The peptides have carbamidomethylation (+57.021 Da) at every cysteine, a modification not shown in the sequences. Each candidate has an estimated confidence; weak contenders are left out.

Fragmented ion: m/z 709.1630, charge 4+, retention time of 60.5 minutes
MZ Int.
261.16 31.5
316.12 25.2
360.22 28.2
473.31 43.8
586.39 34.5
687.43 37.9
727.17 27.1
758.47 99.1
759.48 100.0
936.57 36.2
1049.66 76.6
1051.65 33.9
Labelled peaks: 261.16 = y(2)+ | 360.22 = y(3)+ | 473.31 = y(4)+ | 586.39 = y(5)+ | 687.43 = y(6)+ | 758.47 = y(7)+ | 1049.66 = b(10)+
Match: VIQSGKPLLIIAEDVEGEALATLIVNK
P(correct): 90%
Modifications: none
Calculated mass: 2832.6212 Da
Error: +0.6 ppm
Explained intensity: 61%
Source protein: Chaperonin GroEL (groEL, A0A9R0UDX7)
Position in protein: 238-264
Neutral mass: 2832.623 Da
Residues the ladder does not order: V1-I10, I11-L20, N26-K27

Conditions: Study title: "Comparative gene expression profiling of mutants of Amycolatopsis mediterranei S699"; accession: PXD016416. The sample under study is from Amycolatopsis mediterranei S699. Recorded for this sample: material: cells. The protein sample was treated with trypsin for digestion. For these measurements the instrument was Q Exactive.